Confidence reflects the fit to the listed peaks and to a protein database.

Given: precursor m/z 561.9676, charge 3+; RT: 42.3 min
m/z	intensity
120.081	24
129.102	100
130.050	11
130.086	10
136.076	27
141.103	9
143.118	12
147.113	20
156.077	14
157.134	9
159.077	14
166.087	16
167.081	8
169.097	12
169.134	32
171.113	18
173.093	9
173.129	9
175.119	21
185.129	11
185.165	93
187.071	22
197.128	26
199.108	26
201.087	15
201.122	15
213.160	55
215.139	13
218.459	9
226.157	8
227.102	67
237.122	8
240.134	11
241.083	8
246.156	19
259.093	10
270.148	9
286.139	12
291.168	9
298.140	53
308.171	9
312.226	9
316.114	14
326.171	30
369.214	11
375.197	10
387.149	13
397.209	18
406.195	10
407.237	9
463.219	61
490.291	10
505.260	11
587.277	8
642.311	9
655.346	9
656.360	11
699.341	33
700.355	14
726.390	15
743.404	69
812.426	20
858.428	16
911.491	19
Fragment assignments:
175.12: y1+ +R
246.16: y2+ +A
375.20: y3+ +E
743.40: y7+
858.43: y8+ +D
213.16: b2+ +VL
655.35: b13++
699.34: y13-NH3++
185.17: a2+
316.11: internal-GEE
369.21: internal-PTAV
387.15: internal-GEEA
Possible identities:
#1 VLGEEAVKDPTAVEAR, probability 0.90
Error: -1.7 ppm | Bonds covered: 6 of 15 | Neutral mass: 1682.881 Da

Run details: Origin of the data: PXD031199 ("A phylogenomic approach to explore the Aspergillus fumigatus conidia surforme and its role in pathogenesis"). Proteolysis was carried out with trypsin. These spectra were measured on Q Exactive HF.